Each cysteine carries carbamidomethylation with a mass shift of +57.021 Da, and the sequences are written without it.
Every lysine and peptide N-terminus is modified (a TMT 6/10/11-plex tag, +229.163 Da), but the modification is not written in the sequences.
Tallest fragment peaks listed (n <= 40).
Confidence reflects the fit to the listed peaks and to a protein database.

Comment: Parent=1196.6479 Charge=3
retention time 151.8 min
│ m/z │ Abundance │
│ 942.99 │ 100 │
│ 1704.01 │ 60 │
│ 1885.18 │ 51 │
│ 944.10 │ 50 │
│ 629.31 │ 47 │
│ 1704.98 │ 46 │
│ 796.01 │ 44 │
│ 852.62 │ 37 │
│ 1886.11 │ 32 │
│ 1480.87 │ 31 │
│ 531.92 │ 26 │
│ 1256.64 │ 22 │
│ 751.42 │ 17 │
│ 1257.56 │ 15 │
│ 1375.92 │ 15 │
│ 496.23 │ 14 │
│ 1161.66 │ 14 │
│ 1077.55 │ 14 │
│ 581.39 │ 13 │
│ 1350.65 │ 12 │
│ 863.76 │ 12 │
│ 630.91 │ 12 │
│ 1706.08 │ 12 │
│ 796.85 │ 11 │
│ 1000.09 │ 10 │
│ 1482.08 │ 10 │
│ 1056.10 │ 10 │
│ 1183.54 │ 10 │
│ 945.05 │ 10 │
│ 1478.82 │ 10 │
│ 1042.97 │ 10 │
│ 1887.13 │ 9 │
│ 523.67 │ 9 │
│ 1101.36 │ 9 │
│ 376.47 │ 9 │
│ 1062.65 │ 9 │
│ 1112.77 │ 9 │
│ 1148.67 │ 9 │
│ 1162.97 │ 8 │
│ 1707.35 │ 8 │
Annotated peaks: 376.47 = y1 | 629.31 = y4 | 1077.55 = y8 | 1350.65 = y10 | 1478.82 = y11 | 1885.18 = y15 | 942.99 = y15²⁺ | 496.23 = b7²⁺ | 1062.65 = b8 | 531.92 = b8²⁺ | 1161.66 = b9 | 581.39 = b9²⁺ | 630.91 = b10²⁺ | 1375.92 = b11 | 796.01 = b14²⁺ | 1704.01 = b15 | 852.62 = b15²⁺ | 1256.64 = b22²⁺ | 1704.98 = b15 M+1 | 1886.11 = y15 M+1
Best candidate: HSPQLAQAVVDSGALPPLVQCLGEFDPGVK
Probability correct: 90%
Next best: none found
Mods: only the fixed ones | Calculated monoisotopic mass: 3586.9223 Da | Precursor mass error: -0.1 ppm | Bond coverage: 12 of 29 | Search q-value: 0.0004 | Measured neutral mass: 3586.922 Da

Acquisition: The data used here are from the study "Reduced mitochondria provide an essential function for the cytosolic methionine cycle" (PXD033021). Source organism: Paratrimastix pyriformis. For digestion, trypsin was used. Instrument = Orbitrap Fusion; fragmentation = CID. Fragments were measured at unit resolution, so match them within 0.5 m/z.